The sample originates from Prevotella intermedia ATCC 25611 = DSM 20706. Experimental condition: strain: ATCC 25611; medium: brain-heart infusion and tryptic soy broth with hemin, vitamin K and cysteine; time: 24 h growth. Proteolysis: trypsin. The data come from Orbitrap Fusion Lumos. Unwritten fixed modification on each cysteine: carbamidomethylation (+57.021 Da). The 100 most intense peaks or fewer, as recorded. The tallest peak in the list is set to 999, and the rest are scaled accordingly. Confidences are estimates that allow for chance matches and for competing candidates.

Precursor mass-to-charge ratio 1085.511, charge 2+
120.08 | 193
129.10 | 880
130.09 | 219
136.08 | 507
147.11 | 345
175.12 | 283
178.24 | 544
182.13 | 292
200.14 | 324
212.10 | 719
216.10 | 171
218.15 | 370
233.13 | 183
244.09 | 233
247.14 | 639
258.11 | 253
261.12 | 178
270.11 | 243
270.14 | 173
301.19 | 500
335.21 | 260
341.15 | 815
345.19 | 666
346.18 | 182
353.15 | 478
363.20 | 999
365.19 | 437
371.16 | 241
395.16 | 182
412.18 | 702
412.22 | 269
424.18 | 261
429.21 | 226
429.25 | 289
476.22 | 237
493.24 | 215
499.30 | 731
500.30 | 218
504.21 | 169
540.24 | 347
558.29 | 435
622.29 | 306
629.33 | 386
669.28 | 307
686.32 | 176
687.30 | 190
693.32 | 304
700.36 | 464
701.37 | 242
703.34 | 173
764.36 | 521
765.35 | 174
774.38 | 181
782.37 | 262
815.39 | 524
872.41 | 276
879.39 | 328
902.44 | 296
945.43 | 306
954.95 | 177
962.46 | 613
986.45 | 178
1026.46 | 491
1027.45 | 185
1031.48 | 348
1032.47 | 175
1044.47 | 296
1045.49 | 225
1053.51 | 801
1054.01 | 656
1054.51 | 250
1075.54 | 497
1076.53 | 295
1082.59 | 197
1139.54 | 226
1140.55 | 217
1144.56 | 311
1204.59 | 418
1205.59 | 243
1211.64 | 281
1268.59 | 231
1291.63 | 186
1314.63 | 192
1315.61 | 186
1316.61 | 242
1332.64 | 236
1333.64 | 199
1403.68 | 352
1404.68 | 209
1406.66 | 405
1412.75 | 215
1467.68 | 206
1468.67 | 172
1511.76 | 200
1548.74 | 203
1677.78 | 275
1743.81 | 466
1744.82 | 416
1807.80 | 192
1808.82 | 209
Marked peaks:
ion	m/z
y1	147.11
y2	218.15
y3	365.19
y4	493.24
y5	622.29
y6	693.32
y7	764.36
y8	879.39
y9	1026.46
y10	1139.54
y11	1268.59
y13	1467.68
y16	1807.80
b2	200.14
b3	363.20
b6	703.34
b7	774.38
b8	902.44
b9	1031.48
b10	1144.56
b11	1291.63
b12	1406.66
b14	1548.74
b15	1677.78
y1-18	129.10
y1-17	130.09
y3-64	301.19
y4-64	429.25
y4-17	476.22
y5-64	558.29
y6-64	629.33
y7-64	700.36
y8-64	815.39
y9-64	962.46
y10-64	1075.54
y11-64	1204.59
y12-64	1332.64
y13-64	1403.68
y16-64	1743.81
b2-18	182.13
b3-18	345.19
b3-17	346.18
b6-17	686.32
a3	335.21
prec-64(2+)	1053.51
internal-N(deam)AA	258.11
internal-PNE	341.15
internal-PNEA	412.18
internal-YPNE	504.21
internal-PNEAQ	540.24
internal-PNEAQE	669.28
immonium F	120.08
immonium Y	136.08
y7-64+i	701.37
b9+i	1032.47
prec-64(2+)+i	1054.01
prec-64(2+)+2i	1054.51
y10+i	1140.55
y11-64+i	1205.59
y12-64+i	1333.64
y13-64+i	1404.68
y13+i	1468.67
y16-64+i	1744.82
y16+i	1808.82
Matches:
- KAYPNEAQELFN(deam)AAEQM(ox)AK (0.99)
Modifications: deamidation on N12 and oxidation on M17
Matched intensity: 70%
Backbone bonds with an ion: 15 of 18
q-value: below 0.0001
Stretches of unproven order: K1-A2, P4-E6